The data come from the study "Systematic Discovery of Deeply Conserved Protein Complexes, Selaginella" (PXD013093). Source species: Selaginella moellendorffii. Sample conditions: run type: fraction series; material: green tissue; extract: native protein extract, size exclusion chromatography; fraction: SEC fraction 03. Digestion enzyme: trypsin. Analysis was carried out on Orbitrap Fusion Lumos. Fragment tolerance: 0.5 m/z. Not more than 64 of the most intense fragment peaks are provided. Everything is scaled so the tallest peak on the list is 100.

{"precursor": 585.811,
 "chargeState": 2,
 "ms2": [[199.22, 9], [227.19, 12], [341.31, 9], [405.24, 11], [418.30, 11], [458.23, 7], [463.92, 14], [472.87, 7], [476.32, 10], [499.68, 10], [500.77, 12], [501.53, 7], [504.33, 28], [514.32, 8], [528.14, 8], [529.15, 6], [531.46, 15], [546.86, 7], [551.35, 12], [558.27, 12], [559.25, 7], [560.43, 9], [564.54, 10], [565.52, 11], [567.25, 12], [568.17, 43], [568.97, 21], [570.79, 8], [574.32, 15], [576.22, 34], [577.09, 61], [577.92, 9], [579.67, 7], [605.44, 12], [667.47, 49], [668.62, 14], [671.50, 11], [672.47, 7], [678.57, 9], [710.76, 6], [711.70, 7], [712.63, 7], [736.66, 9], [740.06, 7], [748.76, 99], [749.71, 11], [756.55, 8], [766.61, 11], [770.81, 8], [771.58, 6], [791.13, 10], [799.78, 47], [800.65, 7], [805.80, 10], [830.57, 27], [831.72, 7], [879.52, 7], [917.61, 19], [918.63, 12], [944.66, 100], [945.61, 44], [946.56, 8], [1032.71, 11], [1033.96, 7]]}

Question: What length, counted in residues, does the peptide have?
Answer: It has 9 residues.

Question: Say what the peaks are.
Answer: 405.24 -> y3+ +TER | 667.47 -> y5+ +YV | 830.57 -> y6+ +Y | 944.66 -> y7+ +N | 472.87 -> y7++ | 227.19 -> b2+ +LI | 341.31 -> b3+ +N | 766.61 -> b6+ +YYV | 199.22 -> a2+ | 504.33 -> y4+ or b4+ | 577.09 -> p-H2O++ | 668.62 -> y5+ isotope | 831.72 -> y6+ isotope | 945.61 -> y7+ isotope

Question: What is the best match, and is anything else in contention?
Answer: LINYYVTER (confident)